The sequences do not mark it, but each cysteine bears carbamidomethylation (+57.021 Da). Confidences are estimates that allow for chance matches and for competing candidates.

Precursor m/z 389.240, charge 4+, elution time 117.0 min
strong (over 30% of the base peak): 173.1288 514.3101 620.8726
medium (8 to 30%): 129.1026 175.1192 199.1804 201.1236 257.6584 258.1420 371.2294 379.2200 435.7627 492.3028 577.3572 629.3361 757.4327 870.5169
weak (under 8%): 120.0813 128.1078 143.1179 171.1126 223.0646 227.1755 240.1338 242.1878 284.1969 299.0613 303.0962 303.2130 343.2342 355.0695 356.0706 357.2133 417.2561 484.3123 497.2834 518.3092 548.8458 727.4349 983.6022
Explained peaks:
175.1192,y1
303.2130,y2
417.2561,y3
514.3101,y4
257.6584,y4^2+
629.3361,y5
757.4327,y6
379.2200,y6^2+
870.5169,y7
435.7627,y7^2+
983.6022,y8
492.3028,y8^2+
548.8458,y9^2+
577.3572,y10^2+
620.8726,y11^2+
201.1236,b2
497.2834,y4-NH3
173.1288,a2
143.1179,internal GL-CO
171.1126,internal GL
199.1804,internal LL-CO
227.1755,internal LL
242.1878,internal IK
284.1969,internal GLL
357.2133,internal IKD
371.2294,internal LLSG
Top hit: SLLSGLLIKDPNKR
Confidence: 99%
PTMs: none
Chemical formula: C69H124N20O20
Monoisotopic mass: 1552.9301 Da
Share of listed intensity explained: 83%
Bonds covered: 12 of 13
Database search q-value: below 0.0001
From protein: RAC-gamma serine/threonine-protein kinase (AKT3, Q9Y243)
Protein's organism: Homo sapiens
Observed mass: 1552.931 Da

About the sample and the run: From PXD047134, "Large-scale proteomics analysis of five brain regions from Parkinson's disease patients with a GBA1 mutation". Sampled organism(s): Homo sapiens. Sample details: material: brain tissue; clinical group: idiopathic Parkinson's disease. The protein sample was treated with trypsin for digestion. Which instrument and fragmentation? Q Exactive HF and HCD.